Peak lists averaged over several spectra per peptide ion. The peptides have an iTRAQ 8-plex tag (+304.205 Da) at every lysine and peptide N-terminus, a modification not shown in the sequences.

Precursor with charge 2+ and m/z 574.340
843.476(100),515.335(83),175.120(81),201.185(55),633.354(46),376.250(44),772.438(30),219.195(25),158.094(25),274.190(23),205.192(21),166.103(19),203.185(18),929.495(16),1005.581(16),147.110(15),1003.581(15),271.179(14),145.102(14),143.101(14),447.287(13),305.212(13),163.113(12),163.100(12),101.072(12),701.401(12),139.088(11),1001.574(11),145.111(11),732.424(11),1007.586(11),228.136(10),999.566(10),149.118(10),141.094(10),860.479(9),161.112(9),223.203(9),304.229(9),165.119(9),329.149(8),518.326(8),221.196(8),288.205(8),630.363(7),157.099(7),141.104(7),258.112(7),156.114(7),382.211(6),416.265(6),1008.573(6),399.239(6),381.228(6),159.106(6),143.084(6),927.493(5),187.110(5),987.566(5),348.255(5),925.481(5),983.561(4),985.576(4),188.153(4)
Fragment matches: y1 = 175.12, y2 = 288.21, y3 = 416.27, y4 = 515.34, y5 = 630.36, y6 = 701.40, y7 = 772.44, b1 = 376.25, b2 = 447.29, b3 = 518.33, b4 = 633.35, b5 = 732.42, b6 = 860.48, y1-NH3 = 158.09, y2-NH3 = 271.18, y3-NH3 = 399.24, a1 = 348.26, internal-AA = 143.08, internal-VQ = 228.14, internal-AAD = 258.11, imm. Q = 101.07, whole tag = 305.21
Peptide call: AAADVQLR (confidence 99%)
Modifications: only the fixed ones
Elemental formula: C42[13C]7H86N15[15N]O15
Theoretical neutral mass: 1146.6664 Da
Bond coverage: 7 of 7
From protein: Thiol:disulfide interchange protein DsbA (dsbA, P0AEG4)
Protein positions: 160-167
Residues the ladder does not order: none

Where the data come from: Sampled organism(s): Escherichia coli. The experiment used HCD for fragmentation.